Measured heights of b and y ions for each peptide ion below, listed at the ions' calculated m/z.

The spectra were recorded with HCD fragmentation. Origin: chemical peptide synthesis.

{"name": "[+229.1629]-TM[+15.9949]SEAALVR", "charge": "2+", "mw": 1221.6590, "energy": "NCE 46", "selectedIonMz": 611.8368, "msms": {"175.119": [100.0, "y1+"], "274.187": [11.0, "y2+"], "331.218": [18.0, "b1+"], "387.271": [6.0, "y3+"], "458.309": [8.0, "y4+"], "478.253": [4.0, "b2+"], "529.346": [35.0, "y5+"], "565.285": [3.0, "b3+"], "658.388": [19.0, "y6+"], "694.328": [9.0, "b4+"], "745.420": [19.0, "y7+"], "765.365": [12.0, "b5+"], "836.402": [9.0, "b6+"], "949.486": [1.0, "b7+"]}}

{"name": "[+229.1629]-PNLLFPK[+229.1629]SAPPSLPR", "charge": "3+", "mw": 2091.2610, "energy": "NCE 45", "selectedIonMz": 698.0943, "msms": {"175.119": [40.0, "y1+"], "272.172": [45.0, "y2+"], "327.223": [3.0, "b1+"], "385.256": [11.0, "y3+"], "441.266": [80.0, "b2+"], "472.288": [7.0, "y4+"], "554.350": [100.0, "b3+"], "569.341": [18.0, "y5+"], "591.364": [4.0, "y9++"], "634.910": [16.0, "b7++"], "639.890": [27.0, "y10++"], "666.393": [70.0, "y6+"], "667.434": [99.0, "b4+"], "678.426": [30.0, "b8++"], "713.424": [11.0, "y11++"], "713.945": [31.0, "b9++"], "737.430": [22.0, "y7+"], "762.471": [5.0, "b10++"], "814.502": [58.0, "b5+"], "824.462": [32.0, "y8+"], "854.514": [5.0, "b12++"], "959.582": [3.0, "b14++"], "1181.720": [6.0, "y9+"], "1278.773": [43.0, "y10+"], "1425.842": [17.0, "y11+"], "1426.882": [12.0, "b9+"], "1538.926": [8.0, "y12+"]}}

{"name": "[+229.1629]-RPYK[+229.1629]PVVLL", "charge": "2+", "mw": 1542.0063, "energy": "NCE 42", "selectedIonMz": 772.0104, "msms": {"132.102": [7.0, "y1+"], "245.186": [8.0, "y2+"], "344.254": [98.0, "y3+"], "386.271": [62.0, "b1+"], "483.324": [3.0, "b2+"], "502.326": [29.0, "b4++"], "540.376": [4.0, "y5+"], "550.853": [24.0, "b5++"], "600.387": [100.0, "b6++"], "646.387": [19.0, "b3+"], "649.921": [48.0, "b7++"], "706.463": [13.0, "b8++"], "897.633": [6.0, "y6+"], "1157.750": [13.0, "y8+"], "1199.766": [4.0, "b6+"]}}

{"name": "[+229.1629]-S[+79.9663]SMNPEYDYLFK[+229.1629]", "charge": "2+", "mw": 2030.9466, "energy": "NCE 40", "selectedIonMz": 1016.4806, "msms": {"376.276": [100.0, "y1+"], "397.169": [23.0, "b1+"], "484.201": [4.0, "b2+"], "523.344": [77.0, "y2+"], "615.241": [5.0, "b3+"], "636.428": [37.0, "y3+"], "729.284": [26.0, "b4+"], "799.492": [61.0, "y4+"], "914.518": [18.0, "y5+"], "955.379": [3.0, "b6+"], "1077.582": [16.0, "y6+"], "1206.624": [5.0, "y7+"], "1303.677": [29.0, "y8+"], "1417.720": [6.0, "y9+"]}}

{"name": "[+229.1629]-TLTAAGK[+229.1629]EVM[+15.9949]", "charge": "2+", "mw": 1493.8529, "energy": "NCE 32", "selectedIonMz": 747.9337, "msms": {"166.053": [4.5, "y1+"], "265.122": [1.5, "y2+"], "331.218": [32.8, "b1+"], "444.302": [28.4, "b2+"], "545.350": [28.4, "b3+"], "551.355": [23.9, "b7++"], "615.877": [100.0, "b8++"], "616.387": [40.3, "b4+"], "665.411": [95.5, "b9++"], "687.424": [26.9, "b5+"], "744.445": [23.9, "b6+"], "751.422": [3.0, "y4+"], "808.444": [7.5, "y5+"], "879.481": [9.0, "y6+"], "950.518": [7.5, "y7+"], "1051.566": [9.0, "y8+"], "1164.650": [7.5, "y9+"], "1230.746": [3.0, "b8+"]}}

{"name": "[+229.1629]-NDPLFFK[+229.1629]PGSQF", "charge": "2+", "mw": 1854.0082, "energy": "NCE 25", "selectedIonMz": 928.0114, "msms": {"344.213": [6.0, "b1+"], "459.240": [100.0, "b2+"], "535.251": [18.0, "y5+"], "660.889": [26.0, "b7++"], "669.377": [5.0, "b4+"], "737.927": [3.0, "b9++"], "781.443": [7.0, "b10++"], "816.445": [6.0, "b5+"], "845.472": [20.0, "b11++"], "892.509": [8.0, "y6+"], "963.514": [6.0, "b6+"], "1039.577": [6.0, "y7+"], "1186.646": [3.0, "y8+"], "1320.772": [7.0, "b7+"], "1396.783": [33.0, "y10+"], "1511.810": [2.0, "y11+"]}}

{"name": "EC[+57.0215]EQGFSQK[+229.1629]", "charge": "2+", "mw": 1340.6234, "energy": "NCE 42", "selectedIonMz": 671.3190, "msms": {"290.081": [35.0, "b2+"], "376.276": [100.0, "y1+"], "419.123": [4.0, "b3+"], "504.334": [46.0, "y2+"], "591.366": [99.0, "y3+"], "738.435": [24.0, "y4+"], "795.456": [53.0, "y5+"], "923.515": [9.0, "y6+"], "1052.557": [5.0, "y7+"]}}

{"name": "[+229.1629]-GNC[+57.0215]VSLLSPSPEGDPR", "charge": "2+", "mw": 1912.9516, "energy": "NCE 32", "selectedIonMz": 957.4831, "msms": {"175.119": [6.0, "y1+"], "272.172": [100.0, "y2+"], "287.192": [1.0, "b1+"], "401.235": [1.0, "b2+"], "444.220": [1.0, "y4+"], "561.265": [3.0, "b3+"], "660.334": [5.0, "b4+"], "747.366": [6.0, "b5+"], "854.400": [3.0, "y8+"], "860.450": [9.0, "b6+"], "941.432": [3.0, "y9+"], "973.534": [14.0, "b7+"], "1054.516": [1.0, "y10+"], "1060.566": [12.0, "b8+"], "1244.651": [3.0, "b10+"], "1254.632": [2.0, "y12+"], "1470.746": [1.0, "b12+"], "1642.794": [16.0, "b14+"]}}